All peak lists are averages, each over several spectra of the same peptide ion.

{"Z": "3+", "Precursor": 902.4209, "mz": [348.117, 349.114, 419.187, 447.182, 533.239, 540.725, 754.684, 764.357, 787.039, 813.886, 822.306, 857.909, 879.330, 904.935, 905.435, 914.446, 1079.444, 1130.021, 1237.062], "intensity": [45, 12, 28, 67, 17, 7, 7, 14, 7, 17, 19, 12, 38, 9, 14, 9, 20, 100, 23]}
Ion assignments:
* 533.239 = y4
* 822.306 = y6 +C[Carbamidomethyl]E
* 879.330 = y7 +G
* 1079.444 = y9 +SI
* 1130.021 = y20(2+)
* 1237.062 = y22(2+) +DV
* 348.117 = b3 +TMD
* 447.182 = b4 +V
* 764.357 = b14(2+)
* 813.886 = b15(2+) +V
* 904.935 = b17-H2O(2+)
* 905.435 = b17-NH3(2+)
* 419.187 = a4
* 349.114 = b3 iso1
Best candidate: TMDVPVNTLHAQGYVSIGC[Carbamidomethyl]EPC[Carbamidomethyl]TR
How sure: fairly confident, 90%
Modifications: carbamidomethylation on C19 and carbamidomethylation on C22
Order taken from the database: T1-M2, P5-Y14, S16-I17, C19-E20, P21-R24

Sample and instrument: Species: Zea mays. Fragmentation used: CID.